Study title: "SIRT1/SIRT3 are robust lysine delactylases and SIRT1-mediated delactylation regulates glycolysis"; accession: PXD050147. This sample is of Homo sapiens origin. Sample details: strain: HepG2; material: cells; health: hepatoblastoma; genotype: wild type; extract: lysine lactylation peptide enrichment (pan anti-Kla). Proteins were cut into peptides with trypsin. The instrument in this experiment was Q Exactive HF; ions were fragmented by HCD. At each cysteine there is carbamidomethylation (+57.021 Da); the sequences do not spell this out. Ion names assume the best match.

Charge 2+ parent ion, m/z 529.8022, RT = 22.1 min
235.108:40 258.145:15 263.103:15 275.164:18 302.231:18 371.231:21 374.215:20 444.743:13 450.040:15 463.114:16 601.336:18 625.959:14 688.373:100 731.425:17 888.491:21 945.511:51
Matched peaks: 374.215 is y3+ | 601.336 is y5+ | 688.373 is y6+ | 888.491 is y7+ | 444.743 is y7++ | 945.511 is y8+ | 371.231 is b3+ | 258.145 is int GK[Lactyl]
Putative peptide: LGK[Lactyl]SNIQAR, probability 90%
Theoretical neutral mass: 1057.5880 Da | Precursor mass error: +1.7 ppm | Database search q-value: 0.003 | Source protein: Chromatin target of PRMT1 protein (CHTOP, Q9Y3Y2) | Location: 79-87 | Species: Homo sapiens | Measured neutral mass: 1057.590 Da | Order taken from the database: N5-I6, Q7-R9